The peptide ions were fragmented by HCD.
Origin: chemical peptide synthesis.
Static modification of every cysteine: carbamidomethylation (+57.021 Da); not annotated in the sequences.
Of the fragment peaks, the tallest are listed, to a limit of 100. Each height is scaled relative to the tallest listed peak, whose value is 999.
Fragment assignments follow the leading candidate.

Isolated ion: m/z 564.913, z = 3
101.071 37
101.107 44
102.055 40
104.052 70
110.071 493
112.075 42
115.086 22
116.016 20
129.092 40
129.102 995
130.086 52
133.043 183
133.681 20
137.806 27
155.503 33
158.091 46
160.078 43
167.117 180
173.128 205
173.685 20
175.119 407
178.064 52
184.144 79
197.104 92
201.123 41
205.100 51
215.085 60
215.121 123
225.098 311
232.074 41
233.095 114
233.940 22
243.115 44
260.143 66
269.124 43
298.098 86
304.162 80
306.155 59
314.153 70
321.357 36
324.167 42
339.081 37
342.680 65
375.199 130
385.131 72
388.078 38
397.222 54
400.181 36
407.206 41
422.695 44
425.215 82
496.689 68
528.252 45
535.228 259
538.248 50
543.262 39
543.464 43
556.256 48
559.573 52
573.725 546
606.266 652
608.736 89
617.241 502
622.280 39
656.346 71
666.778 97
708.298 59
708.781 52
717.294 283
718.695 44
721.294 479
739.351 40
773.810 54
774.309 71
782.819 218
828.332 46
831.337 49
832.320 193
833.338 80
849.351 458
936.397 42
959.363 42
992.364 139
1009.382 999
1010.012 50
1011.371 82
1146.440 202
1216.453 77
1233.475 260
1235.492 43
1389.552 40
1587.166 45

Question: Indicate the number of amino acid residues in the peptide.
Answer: It has 14 residues.

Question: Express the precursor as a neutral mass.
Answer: (m/z − 1.00728) × 3 = 1691.717 Da.

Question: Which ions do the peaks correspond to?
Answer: 175.119: y1, 304.162: y2, 375.199: y3, 535.228: y4, 606.266: y5, 721.294: y6, 849.351: y7, 1009.382: y8, 1146.440: y9, 573.725: y9²⁺, 1233.475: y10, 617.241: y10²⁺, 666.778: y11²⁺, 717.294: y12²⁺, 782.819: y13²⁺, 260.143: b2, 342.680: b6²⁺, 422.695: b7²⁺, 158.091: y1-NH3, 831.337: y7-H2O, 832.320: y7-NH3, 992.364: y8-NH3, 1216.453: y10-NH3, 708.298: y12-H2O²⁺, 708.781: y12-NH3²⁺, 773.810: y13-H2O²⁺, 774.309: y13-NH3²⁺, 243.115: b2-NH3, 101.107: a1, 173.128: int(TV-CO), 197.104: int(SH-CO), 201.123: int(TV), 205.100: int(MT-CO), 215.085: int(MT-H2O), 225.098: int(SH), 232.074: int(AC), 233.095: int(MT), 298.098: int(HC), 306.155: int(VSH-H2O), 324.167: int(VSH), 385.131: int(SHC), 425.215: int(TVSH), 101.071: Q immonium, 102.055: E immonium, 104.052: M immonium, 110.071: H immonium, 133.043: C(cam) immonium

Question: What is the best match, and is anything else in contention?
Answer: KMTVSHCQDACAER - 0.99

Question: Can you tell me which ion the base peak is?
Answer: Peak at m/z 1009.382, assigned y8: the last 8 residues (CQDACAER), charge 1+.

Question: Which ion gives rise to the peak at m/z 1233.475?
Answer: The m/z 1233.475 peak is y10, meaning the last 10 residues (SHCQDACAER), charge 1+.